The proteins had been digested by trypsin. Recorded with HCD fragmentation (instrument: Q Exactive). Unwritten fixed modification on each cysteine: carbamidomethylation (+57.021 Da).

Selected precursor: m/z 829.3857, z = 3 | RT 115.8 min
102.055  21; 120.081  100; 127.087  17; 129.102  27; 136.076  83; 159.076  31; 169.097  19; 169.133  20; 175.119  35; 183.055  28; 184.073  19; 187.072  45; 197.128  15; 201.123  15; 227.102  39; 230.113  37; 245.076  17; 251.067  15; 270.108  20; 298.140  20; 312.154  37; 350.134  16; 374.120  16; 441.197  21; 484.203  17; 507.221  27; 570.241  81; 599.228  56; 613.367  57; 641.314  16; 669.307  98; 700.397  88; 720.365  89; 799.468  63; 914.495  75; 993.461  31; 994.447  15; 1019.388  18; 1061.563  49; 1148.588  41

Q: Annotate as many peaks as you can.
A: 175.119 is y1 +R, 613.367 is y5, 700.397 is y6 +S, 799.468 is y7 +V, 914.495 is y8 +D, 1061.563 is y9 +F, 1148.588 is y10 +S, 197.128 is b2 +PV, 312.154 is b3 +D, 441.197 is b4 +E, 570.241 is b5 +E, 669.307 is b6 +V, 169.133 is a2, 641.314 is a6, 159.076 is AS internal, 187.072 is GE internal, 227.102 is PE internal, 245.076 is DE internal, 298.140 is PEA internal, 350.134 is SFD internal, 374.120 is DEE internal, 484.203 is PEAGE internal, 599.228 is PEAGED internal, 102.055 is immonium E, 120.081 is immonium F

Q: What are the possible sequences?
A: PVDEEVPEAGEDASFDVSPEVLR
Estimated confidence: 99%